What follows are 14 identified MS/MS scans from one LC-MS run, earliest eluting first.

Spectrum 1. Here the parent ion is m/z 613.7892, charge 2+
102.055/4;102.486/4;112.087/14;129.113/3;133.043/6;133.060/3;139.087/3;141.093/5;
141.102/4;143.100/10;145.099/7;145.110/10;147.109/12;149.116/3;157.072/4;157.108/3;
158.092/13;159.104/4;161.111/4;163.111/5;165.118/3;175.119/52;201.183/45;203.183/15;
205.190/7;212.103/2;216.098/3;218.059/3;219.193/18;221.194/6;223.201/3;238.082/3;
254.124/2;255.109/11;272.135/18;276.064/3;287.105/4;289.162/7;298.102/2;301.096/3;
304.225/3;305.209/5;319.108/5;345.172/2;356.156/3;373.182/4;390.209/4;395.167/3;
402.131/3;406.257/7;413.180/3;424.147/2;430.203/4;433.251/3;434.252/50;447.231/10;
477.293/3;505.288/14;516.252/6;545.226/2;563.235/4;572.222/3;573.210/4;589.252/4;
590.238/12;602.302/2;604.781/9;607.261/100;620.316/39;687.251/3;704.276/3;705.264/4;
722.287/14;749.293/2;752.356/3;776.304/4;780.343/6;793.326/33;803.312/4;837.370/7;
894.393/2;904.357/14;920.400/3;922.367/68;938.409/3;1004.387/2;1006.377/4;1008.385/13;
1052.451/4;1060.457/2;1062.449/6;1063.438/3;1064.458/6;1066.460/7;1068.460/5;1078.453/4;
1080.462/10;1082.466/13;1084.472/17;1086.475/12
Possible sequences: {"[iTRAQ8plex]-EADC[Carbamidomethyl]GTNR": "99%"}
Elemental formula: C40[13C]7H79N16[15N]O19S; Calculated mass: 1225.5664 Da; Error: -2.1 ppm; Bonds covered: 7 of 7; Measured neutral mass: 1225.564 Da
Fragment matches:
175.119,y1
289.162,y2
390.209,y3
447.231,y4
607.261,y5
722.287,y6
793.326,y7
434.252,b1
505.288,b2
620.316,b3
780.343,b4
837.370,b5
938.409,b6
1052.451,b7
157.108,y1-H2O
158.092,y1-NH3
272.135,y2-NH3
373.182,y3-NH3
430.203,y4-NH3
589.252,y5-H2O
590.238,y5-NH3
704.276,y6-H2O
705.264,y6-NH3
776.304,y7-NH3
602.302,b3-H2O
920.400,b6-H2O
406.257,a1
477.293,a2
752.356,a4
604.781,parent-H2O++
216.098,internal TN
218.059,internal C[Carbamidomethyl]G
276.064,internal DC[Carbamidomethyl]
301.096,internal C[Carbamidomethyl]GT-H2O
319.108,internal C[Carbamidomethyl]GT
102.055,E immonium
112.087,R-NH3 immonium
129.113,R immonium
133.043,C(cam) immonium

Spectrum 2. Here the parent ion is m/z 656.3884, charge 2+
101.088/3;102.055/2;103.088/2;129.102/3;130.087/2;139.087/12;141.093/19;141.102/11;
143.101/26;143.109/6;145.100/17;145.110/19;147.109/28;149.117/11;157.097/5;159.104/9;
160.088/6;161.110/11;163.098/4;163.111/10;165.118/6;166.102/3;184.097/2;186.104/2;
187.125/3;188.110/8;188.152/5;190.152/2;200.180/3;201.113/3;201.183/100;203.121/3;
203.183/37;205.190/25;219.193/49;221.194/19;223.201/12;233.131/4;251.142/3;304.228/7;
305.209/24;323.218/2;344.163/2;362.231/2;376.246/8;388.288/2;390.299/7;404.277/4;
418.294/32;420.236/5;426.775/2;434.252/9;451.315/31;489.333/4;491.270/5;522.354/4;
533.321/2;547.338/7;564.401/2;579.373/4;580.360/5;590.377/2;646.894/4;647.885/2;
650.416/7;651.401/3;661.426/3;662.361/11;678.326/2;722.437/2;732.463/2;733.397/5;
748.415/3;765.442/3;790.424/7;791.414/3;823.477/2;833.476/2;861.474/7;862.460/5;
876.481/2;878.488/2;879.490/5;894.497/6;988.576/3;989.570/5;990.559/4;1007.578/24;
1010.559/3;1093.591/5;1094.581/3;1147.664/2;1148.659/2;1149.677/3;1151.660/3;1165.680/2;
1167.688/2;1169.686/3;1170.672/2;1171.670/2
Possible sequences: {"[iTRAQ8plex]-LEDAGAK[iTRAQ8plex]": "98%"}
Elemental formula: C43[13C]14H98N14[15N]2O18; Calculated mass: 1310.7655 Da; Error: -2.5 ppm; Bonds covered: 6 of 6; Measured neutral mass: 1310.762 Da
Fragment matches:
451.315,y1
522.354,y2
579.373,y3
650.416,y4
765.442,y5
894.497,y6
418.294,b1
547.338,b2
662.361,b3
733.397,b4
790.424,b5
861.474,b6
748.415,y5-NH3
876.481,y6-H2O
390.299,a1
647.885,parent-NH3++
102.055,E immonium
305.209,whole tag

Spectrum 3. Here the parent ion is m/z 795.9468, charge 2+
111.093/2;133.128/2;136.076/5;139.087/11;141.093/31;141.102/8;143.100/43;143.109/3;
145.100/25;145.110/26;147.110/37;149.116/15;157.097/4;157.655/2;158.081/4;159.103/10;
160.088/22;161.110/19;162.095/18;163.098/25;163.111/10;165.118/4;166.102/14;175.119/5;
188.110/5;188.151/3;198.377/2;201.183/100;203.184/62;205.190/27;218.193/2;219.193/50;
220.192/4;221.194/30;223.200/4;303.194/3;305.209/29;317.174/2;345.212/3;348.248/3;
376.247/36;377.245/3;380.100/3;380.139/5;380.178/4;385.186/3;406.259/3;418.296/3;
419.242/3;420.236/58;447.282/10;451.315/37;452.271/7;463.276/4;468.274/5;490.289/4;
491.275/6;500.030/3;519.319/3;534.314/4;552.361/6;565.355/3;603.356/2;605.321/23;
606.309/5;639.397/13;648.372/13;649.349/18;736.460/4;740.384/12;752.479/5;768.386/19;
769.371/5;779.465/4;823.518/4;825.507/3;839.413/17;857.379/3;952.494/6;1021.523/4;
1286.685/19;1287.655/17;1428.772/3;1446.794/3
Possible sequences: {"[iTRAQ8plex]-DANYALSTK[iTRAQ8plex]": "99%"}
Elemental formula: C56[13C]14H115N17[15N]2O22; Calculated mass: 1589.8874 Da; Error: -5.3 ppm; Bonds covered: 8 of 8; Measured neutral mass: 1589.879 Da
Fragment matches:
451.315,y1
552.361,y2
639.397,y3
752.479,y4
823.518,y5
420.236,b1
491.275,b2
605.321,b3
768.386,b4
839.413,b5
952.494,b6
1021.523,b7-H2O
463.276,a2
740.384,a4
136.076,Y immonium
305.209,whole tag

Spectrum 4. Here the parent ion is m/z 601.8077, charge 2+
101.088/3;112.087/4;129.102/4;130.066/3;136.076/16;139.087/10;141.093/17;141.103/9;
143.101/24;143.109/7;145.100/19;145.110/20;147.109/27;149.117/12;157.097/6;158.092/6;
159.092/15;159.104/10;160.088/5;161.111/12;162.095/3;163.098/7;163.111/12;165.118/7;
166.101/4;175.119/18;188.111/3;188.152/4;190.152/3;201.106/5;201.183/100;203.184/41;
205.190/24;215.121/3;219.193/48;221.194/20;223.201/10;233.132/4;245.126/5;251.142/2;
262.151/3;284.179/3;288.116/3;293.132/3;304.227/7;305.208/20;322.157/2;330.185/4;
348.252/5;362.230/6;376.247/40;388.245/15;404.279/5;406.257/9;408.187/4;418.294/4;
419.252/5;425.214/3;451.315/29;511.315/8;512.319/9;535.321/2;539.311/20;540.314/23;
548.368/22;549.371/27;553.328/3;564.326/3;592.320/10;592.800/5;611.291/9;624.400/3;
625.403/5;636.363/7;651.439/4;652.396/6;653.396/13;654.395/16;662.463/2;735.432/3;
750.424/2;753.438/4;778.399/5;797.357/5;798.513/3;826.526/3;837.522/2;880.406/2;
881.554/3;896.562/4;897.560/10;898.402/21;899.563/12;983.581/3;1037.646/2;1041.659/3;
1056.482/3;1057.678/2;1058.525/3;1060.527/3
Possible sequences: {"[iTRAQ8plex]-TGEWYSR": "90%"}
Elemental formula: C47[13C]7H79N14[15N]O16; Calculated mass: 1201.6034 Da; Error: -2.2 ppm; Bonds covered: 5 of 6; Measured neutral mass: 1201.601 Da
Fragment matches:
175.119,y1
262.151,y2
425.214,y3
611.291,y4
797.357,y6
406.257,b1
592.320,b3
778.399,b4
158.092,y1-NH3
245.126,y2-NH3
408.187,y3-NH3
564.326,a3
592.800,parent-H2O++
112.087,R-NH3 immonium
136.076,Y immonium
159.092,W immonium

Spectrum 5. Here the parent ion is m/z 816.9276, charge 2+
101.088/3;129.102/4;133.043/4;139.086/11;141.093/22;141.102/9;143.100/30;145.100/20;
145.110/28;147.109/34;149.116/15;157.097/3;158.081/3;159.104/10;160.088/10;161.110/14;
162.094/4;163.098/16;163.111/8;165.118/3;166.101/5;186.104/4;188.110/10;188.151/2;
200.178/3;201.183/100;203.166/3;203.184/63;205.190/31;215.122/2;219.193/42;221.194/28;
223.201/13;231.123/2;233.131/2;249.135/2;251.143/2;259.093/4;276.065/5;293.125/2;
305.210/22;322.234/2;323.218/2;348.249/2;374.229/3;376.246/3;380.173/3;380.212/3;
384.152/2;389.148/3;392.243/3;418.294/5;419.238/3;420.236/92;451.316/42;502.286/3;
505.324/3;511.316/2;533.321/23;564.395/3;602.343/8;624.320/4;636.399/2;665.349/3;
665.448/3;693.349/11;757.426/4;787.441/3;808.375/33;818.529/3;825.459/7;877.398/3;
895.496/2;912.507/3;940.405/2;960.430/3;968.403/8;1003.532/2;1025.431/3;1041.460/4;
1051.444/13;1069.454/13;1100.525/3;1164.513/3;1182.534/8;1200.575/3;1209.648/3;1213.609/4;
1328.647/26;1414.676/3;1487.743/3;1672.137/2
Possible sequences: {"[iTRAQ8plex]-DLC[Carbamidomethyl]DC[Carbamidomethyl]TIK[iTRAQ8plex]": "99%"}
Elemental formula: C54[13C]14H117N17[15N]2O22S2; Calculated mass: 1631.8472 Da; Error: -4.0 ppm; Bonds covered: 7 of 7; Measured neutral mass: 1631.841 Da
Fragment matches:
451.316,y1
564.395,y2
665.448,y3
1100.525,y6
1213.609,y7
420.236,b1
533.321,b2
693.349,b3
808.375,b4
968.403,b5
1069.454,b6
1182.534,b7
1051.444,b6-H2O
1164.513,b7-H2O
392.243,a1
505.324,a2
665.349,a3
940.405,a5
1041.460,a6
389.148,internal LC[Carbamidomethyl]D
133.043,C(cam) immonium
305.210,whole tag

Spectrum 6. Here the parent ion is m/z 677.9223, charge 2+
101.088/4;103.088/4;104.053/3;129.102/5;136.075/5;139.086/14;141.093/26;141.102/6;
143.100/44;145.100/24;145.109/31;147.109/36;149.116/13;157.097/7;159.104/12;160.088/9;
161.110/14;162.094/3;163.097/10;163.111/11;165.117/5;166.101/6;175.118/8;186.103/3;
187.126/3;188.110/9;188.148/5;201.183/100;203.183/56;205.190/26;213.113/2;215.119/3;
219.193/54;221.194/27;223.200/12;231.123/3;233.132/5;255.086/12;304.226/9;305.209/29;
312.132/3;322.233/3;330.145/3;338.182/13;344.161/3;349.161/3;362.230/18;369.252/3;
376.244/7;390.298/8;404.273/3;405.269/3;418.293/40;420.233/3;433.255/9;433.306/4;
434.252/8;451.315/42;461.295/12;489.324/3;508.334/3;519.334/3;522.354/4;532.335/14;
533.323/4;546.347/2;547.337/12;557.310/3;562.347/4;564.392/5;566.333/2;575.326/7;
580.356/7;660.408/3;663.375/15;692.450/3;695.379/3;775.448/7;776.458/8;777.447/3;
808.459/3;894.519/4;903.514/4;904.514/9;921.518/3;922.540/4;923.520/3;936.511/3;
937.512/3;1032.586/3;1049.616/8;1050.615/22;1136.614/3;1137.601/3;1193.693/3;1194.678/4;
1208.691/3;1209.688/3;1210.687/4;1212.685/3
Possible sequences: {"[iTRAQ8plex]-GVAMLQK[iTRAQ8plex]": "90%"}
Elemental formula: C46[13C]14H107N15[15N]2O15S; Calculated mass: 1353.8264 Da; Error: +2.7 ppm; Bonds covered: 6 of 6; Measured neutral mass: 1353.830 Da
Fragment matches:
451.315,y1
692.450,y3
362.230,b1
461.295,b2
532.335,b3
663.375,b4
776.458,b5
904.514,b6
562.347,y2-NH3
433.306,a2
104.053,M immonium
305.209,whole tag

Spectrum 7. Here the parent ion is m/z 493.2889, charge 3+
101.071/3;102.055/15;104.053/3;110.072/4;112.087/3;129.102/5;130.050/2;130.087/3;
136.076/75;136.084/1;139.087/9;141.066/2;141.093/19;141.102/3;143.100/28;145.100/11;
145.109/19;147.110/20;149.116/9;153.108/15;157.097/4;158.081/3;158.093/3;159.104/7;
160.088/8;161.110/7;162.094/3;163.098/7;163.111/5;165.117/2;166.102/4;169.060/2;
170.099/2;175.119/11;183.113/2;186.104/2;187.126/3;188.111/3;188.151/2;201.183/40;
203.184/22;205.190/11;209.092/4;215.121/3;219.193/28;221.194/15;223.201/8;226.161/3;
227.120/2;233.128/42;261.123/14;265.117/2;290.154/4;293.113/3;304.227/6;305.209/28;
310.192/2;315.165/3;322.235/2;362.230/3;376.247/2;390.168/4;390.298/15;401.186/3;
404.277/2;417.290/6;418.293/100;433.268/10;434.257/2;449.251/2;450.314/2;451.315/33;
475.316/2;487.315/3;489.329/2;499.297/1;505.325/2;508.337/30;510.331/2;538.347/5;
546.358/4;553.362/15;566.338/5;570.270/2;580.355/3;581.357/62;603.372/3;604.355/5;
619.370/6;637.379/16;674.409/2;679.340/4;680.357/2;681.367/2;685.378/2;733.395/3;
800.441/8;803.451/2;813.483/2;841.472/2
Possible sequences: {"[iTRAQ8plex]-IYPYEGK[iTRAQ8plex]": "99%"}
Elemental formula: C56[13C]14H108N14[15N]2O18; Calculated mass: 1476.8438 Da; Error: +0.7 ppm; Bonds covered: 6 of 6; Measured neutral mass: 1476.845 Da
Fragment matches:
451.315,y1
226.161,y1++
508.337,y2
637.379,y3
800.441,y4
449.251,y5++
418.293,b1
581.357,b2
841.472,b4
619.370,y3-H2O
390.298,a1
553.362,a2
102.055,E immonium
136.076,Y immonium
305.209,whole tag

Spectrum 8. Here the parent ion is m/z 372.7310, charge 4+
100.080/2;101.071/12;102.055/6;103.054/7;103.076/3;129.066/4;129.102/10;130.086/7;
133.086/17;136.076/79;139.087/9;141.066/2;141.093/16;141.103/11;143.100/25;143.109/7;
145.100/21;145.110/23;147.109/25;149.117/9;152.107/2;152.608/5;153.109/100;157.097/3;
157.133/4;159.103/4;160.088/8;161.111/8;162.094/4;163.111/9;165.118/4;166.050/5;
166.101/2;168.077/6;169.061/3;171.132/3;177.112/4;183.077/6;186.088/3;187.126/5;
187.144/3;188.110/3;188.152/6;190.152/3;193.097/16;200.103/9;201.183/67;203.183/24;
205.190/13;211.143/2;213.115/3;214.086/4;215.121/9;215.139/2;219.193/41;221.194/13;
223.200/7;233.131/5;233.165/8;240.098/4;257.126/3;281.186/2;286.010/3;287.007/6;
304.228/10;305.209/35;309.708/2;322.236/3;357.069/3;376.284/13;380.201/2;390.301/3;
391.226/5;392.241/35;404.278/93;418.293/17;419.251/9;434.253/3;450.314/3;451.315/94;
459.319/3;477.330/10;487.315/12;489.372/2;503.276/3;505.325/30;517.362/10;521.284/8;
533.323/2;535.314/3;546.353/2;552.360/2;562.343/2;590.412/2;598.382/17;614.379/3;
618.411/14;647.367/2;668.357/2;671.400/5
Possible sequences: {"[iTRAQ8plex]-SLLAQGYK[iTRAQ8plex]": "98%"}
Elemental formula: C54[13C]14H114N16[15N]2O18; Calculated mass: 1486.8969 Da; Error: -1.3 ppm; Bonds covered: 6 of 7; Measured neutral mass: 1486.895 Da
Fragment matches:
451.315,y1
614.379,y2
671.400,y3
392.241,b1
505.325,b2
618.411,b3
487.315,b2-H2O
477.330,a2
590.412,a3
257.126,internal AQG
101.071,Q immonium
136.076,Y immonium
305.209,whole tag

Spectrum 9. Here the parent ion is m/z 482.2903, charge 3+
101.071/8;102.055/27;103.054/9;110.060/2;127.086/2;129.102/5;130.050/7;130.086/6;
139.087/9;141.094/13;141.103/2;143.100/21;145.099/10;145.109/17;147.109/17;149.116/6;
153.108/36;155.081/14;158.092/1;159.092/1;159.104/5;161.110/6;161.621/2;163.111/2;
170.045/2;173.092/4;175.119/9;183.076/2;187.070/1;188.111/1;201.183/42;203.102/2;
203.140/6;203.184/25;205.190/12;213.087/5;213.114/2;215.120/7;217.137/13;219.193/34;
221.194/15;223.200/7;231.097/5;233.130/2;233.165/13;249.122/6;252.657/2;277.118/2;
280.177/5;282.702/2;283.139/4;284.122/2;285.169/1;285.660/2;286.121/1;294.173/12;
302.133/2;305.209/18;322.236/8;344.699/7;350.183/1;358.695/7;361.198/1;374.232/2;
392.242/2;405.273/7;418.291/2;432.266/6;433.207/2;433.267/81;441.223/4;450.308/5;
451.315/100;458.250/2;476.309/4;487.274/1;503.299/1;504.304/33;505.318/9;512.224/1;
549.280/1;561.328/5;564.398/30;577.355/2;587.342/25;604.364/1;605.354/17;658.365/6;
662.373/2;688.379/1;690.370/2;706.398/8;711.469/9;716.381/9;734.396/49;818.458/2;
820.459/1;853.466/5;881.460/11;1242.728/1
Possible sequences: {"[iTRAQ8plex]-QATEFLK[iTRAQ8plex]": "98%"}
Elemental formula: C52[13C]14H109N15[15N]2O18; Calculated mass: 1443.8547 Da; Error: -3.9 ppm; Bonds covered: 6 of 6; Measured neutral mass: 1443.849 Da
Fragment matches:
451.315,y1
564.398,y2
282.702,y2++
711.469,y3
433.267,b1
504.304,b2
605.354,b3
734.396,b4
881.460,b5
487.274,b2-NH3
587.342,b3-H2O
716.381,b4-H2O
405.273,a1
476.309,a2
577.355,a3
706.398,a4
853.466,a5
284.122,internal ATE-H2O
302.133,internal ATE
101.071,Q immonium
102.055,E immonium
305.209,whole tag

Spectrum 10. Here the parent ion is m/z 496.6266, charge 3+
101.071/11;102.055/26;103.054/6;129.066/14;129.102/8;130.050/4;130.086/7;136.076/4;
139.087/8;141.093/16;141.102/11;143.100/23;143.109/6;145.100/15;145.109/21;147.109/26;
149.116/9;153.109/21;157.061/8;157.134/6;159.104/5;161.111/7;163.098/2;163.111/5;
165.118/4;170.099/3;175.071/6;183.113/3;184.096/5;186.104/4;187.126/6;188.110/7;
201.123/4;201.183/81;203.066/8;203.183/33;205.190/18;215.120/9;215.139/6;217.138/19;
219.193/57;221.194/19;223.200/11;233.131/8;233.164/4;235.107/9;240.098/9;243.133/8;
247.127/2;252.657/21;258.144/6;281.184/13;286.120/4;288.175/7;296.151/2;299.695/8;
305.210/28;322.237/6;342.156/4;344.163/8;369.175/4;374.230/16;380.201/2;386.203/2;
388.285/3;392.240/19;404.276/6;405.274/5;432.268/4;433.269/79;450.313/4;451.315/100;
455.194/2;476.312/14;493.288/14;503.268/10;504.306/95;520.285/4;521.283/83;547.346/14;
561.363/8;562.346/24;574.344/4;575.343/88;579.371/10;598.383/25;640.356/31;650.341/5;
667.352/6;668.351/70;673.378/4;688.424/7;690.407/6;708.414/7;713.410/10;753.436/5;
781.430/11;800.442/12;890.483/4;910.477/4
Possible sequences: {"[iTRAQ8plex]-QAAISDFK[iTRAQ8plex]": "99%"}
Elemental formula: C53[13C]14H110N16[15N]2O19; Calculated mass: 1486.8605 Da; Error: -1.7 ppm; Bonds covered: 7 of 7; Measured neutral mass: 1486.858 Da
Fragment matches:
451.315,y1
598.383,y2
299.695,y2++
713.410,y3
800.442,y4
433.269,b1
504.306,b2
575.343,b3
688.424,b4
890.483,b6
405.274,a1
476.312,a2
547.346,a3
101.071,Q immonium
305.210,whole tag

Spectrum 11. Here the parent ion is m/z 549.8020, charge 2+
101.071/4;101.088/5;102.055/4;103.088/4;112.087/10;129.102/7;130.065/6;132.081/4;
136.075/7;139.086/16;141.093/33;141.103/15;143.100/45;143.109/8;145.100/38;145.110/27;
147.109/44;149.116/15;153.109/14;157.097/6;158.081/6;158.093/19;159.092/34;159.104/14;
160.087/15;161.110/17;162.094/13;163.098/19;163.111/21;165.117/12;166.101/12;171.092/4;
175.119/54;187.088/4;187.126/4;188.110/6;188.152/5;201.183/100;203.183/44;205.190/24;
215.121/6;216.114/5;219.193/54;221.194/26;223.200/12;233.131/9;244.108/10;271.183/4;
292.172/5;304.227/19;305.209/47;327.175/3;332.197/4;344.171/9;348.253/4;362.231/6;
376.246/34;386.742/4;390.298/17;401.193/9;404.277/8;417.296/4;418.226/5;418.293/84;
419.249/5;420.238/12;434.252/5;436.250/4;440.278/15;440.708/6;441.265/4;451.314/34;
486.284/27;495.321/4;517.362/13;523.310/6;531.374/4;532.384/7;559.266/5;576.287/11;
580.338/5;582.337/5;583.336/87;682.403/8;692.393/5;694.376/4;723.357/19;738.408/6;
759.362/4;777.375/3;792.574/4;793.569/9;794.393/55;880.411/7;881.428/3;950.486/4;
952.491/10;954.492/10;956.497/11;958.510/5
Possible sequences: {"[iTRAQ8plex]-AFGTGWR": "90%"}
Elemental formula: C44[13C]7H75N14[15N]O12; Calculated mass: 1097.5925 Da; Error: -2.8 ppm; Bonds covered: 5 of 6; Measured neutral mass: 1097.589 Da
Fragment matches:
175.119,y1
576.287,y5
723.357,y6
376.246,b1
580.338,b3
738.408,b5
158.093,y1-NH3
344.171,y2-NH3
401.193,y3-NH3
559.266,y5-NH3
348.253,a1
495.321,a2
112.087,R-NH3 immonium
159.092,W immonium

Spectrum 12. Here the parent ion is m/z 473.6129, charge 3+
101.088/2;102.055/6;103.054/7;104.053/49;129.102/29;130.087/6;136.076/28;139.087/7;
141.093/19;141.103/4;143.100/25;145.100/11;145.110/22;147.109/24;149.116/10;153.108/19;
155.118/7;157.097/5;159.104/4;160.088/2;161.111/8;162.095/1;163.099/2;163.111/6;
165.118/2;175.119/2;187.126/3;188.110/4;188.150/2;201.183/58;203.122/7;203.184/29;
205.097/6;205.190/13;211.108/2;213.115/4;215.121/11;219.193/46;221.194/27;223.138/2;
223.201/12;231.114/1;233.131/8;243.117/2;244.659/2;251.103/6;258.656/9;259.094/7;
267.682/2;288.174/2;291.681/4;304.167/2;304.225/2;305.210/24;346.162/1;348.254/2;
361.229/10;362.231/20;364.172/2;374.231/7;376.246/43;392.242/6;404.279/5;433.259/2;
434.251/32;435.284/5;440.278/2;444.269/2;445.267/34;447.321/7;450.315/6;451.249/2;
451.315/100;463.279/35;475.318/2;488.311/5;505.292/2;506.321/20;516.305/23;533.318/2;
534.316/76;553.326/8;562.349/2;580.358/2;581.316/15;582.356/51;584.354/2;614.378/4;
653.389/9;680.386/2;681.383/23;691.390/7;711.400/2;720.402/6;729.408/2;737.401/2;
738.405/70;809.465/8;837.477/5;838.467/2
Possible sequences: {"[iTRAQ8plex]-ASAFGVMK[iTRAQ8plex]": "99%"}
Elemental formula: C50[13C]14H107N15[15N]2O16S; Calculated mass: 1417.8213 Da; Error: -3.1 ppm; Bonds covered: 7 of 7; Measured neutral mass: 1417.817 Da
Fragment matches:
451.315,y1
582.356,y2
291.681,y2++
376.246,b1
463.279,b2
534.316,b3
681.383,b4
738.405,b5
837.477,b6
445.267,b2-H2O
516.305,b3-H2O
348.254,a1
435.284,a2
506.321,a3
653.389,a4
129.102,internal GV-CO
157.097,internal GV
203.122,internal VM-CO
205.097,internal FG
231.114,internal VM
104.053,M immonium
305.210,whole tag

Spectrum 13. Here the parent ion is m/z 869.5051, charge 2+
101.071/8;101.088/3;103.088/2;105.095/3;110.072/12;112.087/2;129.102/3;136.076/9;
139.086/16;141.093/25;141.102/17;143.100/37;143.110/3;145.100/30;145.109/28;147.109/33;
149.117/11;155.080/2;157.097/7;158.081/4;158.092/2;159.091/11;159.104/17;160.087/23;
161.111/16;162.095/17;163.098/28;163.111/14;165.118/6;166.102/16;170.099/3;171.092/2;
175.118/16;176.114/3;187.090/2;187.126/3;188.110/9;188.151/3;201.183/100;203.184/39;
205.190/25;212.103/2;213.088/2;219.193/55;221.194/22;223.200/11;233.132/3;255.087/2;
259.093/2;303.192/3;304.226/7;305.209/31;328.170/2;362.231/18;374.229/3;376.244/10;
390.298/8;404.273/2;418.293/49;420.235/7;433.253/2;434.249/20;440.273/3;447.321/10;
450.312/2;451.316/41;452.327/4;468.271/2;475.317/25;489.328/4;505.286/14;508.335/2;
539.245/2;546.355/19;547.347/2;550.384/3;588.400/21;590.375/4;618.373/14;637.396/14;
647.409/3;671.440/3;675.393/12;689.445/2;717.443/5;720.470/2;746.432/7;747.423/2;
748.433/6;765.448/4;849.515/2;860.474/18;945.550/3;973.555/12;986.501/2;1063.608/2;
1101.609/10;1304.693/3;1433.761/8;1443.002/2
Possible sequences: {"[iTRAQ8plex]-LQEANLQWK[iTRAQ8plex]": "99%"}
Elemental formula: C65[13C]14H128N20[15N]2O21; Calculated mass: 1737.0035 Da; Error: -4.5 ppm; Bonds covered: 8 of 8; Measured neutral mass: 1736.996 Da
Fragment matches:
451.316,y1
637.396,y2
765.448,y3
1063.608,y6
418.293,b1
546.355,b2
675.393,b3
746.432,b4
860.474,b5
973.555,b6
1101.609,b7
748.433,y3-NH3
390.298,a1
647.409,a3
101.071,Q immonium
159.091,W immonium
305.209,whole tag

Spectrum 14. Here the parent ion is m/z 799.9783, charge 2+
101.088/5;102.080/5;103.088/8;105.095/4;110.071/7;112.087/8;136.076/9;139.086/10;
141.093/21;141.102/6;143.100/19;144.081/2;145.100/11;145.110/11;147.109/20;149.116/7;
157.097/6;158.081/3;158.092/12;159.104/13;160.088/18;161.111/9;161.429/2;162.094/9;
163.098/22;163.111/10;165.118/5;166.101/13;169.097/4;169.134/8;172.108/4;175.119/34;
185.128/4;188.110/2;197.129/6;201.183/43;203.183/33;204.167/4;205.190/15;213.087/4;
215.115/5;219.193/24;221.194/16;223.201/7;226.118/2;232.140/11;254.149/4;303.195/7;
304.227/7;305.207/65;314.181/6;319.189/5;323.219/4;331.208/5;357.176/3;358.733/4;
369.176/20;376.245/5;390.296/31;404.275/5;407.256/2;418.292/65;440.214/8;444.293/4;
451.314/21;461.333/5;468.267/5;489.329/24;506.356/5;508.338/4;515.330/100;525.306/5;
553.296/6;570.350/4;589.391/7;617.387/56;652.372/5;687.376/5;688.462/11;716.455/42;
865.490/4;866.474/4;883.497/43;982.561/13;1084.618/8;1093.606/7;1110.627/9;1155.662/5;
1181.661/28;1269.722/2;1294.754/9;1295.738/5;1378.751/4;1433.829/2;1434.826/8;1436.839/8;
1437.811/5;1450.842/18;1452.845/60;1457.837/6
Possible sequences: {"[iTRAQ8plex]-IAQVPVGDALVGR": "99%"}
Elemental formula: C64[13C]7H123N20[15N]O20; Calculated mass: 1597.9458 Da; Error: -2.4 ppm; Bonds covered: 10 of 12; Measured neutral mass: 1597.942 Da
Fragment matches:
175.119,y1
232.140,y2
331.208,y3
444.293,y4
515.330,y5
687.376,y7
883.497,y9
982.561,y10
1110.627,y11
1181.661,y12
418.292,b1
489.329,b2
617.387,b3
716.455,b4
1084.618,b8
1155.662,b9
158.092,y1-NH3
215.115,y2-NH3
314.181,y3-NH3
865.490,y9-H2O
866.474,y9-NH3
1093.606,y11-NH3
390.296,a1
461.333,a2
589.391,a3
688.462,a4
157.097,internal VG
169.134,internal VP-CO
185.128,internal AL
197.129,internal VP
254.149,internal PVG
357.176,internal GDAL
369.176,internal PVGD
440.214,internal PVGDA
553.296,internal PVGDAL
112.087,R-NH3 immonium

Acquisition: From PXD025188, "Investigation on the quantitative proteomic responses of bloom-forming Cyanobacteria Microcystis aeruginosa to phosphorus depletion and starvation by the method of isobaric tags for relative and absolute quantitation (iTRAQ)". Sample from Microcystis aeruginosa. Conditions of this sample: strain: FACHB-905; material: cells; medium: BG-11 with varied phosphorus; time: 7 days; mixed conditions: phosphorus 5.4 mg/L (2 replicates), 0.054 mg/L (3 replicates), 0 mg/L (3 replicates); fraction: SCX fraction 8. The protease here was trypsin. Note that the data were acquired on Q Exactive HF with HCD fragmentation.